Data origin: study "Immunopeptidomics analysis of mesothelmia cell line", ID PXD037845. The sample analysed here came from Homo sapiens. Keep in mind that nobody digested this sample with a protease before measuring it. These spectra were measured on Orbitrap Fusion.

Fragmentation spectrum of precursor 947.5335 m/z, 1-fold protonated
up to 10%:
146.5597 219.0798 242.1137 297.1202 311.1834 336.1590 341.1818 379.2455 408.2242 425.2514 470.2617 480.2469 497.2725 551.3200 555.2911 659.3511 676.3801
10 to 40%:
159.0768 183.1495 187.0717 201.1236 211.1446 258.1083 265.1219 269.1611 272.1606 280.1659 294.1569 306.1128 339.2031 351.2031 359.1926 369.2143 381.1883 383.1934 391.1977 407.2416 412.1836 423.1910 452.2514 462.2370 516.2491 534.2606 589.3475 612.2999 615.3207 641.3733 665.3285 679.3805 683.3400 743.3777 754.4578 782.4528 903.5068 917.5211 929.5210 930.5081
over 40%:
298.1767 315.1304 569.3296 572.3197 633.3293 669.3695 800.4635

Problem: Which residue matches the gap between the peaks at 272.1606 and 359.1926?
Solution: The separation is 87.0320, consistent with serine (S) at residue mass 87.0320.

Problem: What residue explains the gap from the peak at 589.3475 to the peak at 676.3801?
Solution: The gap equals 87.0326 and corresponds to serine (S), which has a residue mass of 87.0320.

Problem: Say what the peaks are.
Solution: y(5)+ 589.3475; y(6)+ +S 676.3801; b(3)+ +VAT 272.1606; b(4)+ +S 359.1926; b(7)+ +PGR 669.3695; b(8)+ +L 782.4528; y(5)-NH3+ 572.3197; y(6)-NH3+ 659.3511; b(4)-H2O+ 341.1818; a(7)+ 641.3733; a(8)+ 754.4578; prec-H2O+ 929.5210; prec-NH3+ 930.5081

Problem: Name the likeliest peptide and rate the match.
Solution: {"VATSPGRLF": "98%"}
Apparently also in the isolation window: GEQPLSAM[+15.9949]V (1+), giving b(2)+ 187.0717; y(2)+ 265.1219; b(3)+ 315.1304; y(3)+ 336.1590; b(4)+ 412.1836; y(4)+ 423.1910; b(6)+ 612.2999; y(6)+ 633.3293; b(7)+ 683.3400